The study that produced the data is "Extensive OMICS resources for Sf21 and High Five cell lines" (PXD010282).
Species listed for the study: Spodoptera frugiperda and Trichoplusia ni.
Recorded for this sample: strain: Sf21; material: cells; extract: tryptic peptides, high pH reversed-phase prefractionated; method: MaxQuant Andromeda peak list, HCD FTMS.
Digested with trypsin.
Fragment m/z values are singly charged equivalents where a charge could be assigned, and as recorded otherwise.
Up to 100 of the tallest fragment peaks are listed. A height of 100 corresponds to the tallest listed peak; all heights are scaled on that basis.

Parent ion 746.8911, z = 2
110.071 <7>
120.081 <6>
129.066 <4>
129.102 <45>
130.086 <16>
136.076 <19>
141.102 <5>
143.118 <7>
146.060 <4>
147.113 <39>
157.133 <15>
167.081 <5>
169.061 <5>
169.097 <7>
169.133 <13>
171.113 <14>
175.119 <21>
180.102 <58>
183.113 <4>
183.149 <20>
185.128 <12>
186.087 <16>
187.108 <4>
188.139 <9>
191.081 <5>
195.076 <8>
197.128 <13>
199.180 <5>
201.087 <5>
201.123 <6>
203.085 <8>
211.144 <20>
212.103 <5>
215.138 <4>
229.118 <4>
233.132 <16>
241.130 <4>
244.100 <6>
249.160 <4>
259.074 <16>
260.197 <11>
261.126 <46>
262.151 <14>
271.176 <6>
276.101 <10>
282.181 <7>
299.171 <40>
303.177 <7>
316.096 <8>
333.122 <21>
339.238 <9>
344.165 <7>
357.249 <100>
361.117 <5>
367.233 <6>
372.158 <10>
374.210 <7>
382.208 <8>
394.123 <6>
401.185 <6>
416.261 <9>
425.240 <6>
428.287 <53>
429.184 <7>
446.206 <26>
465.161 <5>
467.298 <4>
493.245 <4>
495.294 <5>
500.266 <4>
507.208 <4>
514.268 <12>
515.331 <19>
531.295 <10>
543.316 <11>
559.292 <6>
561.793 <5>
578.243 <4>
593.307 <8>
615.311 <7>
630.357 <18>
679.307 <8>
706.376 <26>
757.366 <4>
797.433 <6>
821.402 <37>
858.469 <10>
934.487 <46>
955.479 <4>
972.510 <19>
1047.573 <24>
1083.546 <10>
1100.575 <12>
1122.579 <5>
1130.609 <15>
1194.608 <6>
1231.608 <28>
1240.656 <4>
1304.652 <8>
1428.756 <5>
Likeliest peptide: LGQM[Oxidation]ILDYDAPLK
Match confidence: 0.99
PTMs: oxidation on M4
Chemical formula: C67H109N15O21S
Precursor mass error: +2.2 ppm
Matched intensity: 49%
Cleavages seen: 11 of 12
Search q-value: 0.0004
Neutral mass: 1491.768 Da
Order not shown by the fragments: L1-G2
Marked peaks: y1-H2O+ (129.102), y1-NH3+ (130.086), Imm-Y (136.076), a2+ (143.118), y1+ (147.113), b2+ (171.113), y2+ (260.197), a3+ (271.176), APL internal (282.181), b3+ (299.171), GQM[Oxidation] internal (333.122), y3-H2O+ (339.238), y3+ (357.249), M[Oxidation]IL internal (374.210), b4-CH4SO+ (382.208), DYD internal (394.123), y4+ (428.287), b4-NH3+ (429.184), b4+ (446.206), DYDA internal (465.161), b5-CH4SO+ (495.294), LDYD internal (507.208), a5+ (531.295), y5+ (543.316), b5+ (559.292), y6+ (706.376), y7+ (821.402), y8+ (934.487), y9+ (1047.573), y10-CH4SO+ (1130.609), y10+ (1194.608), y11-H2O+ (1304.652)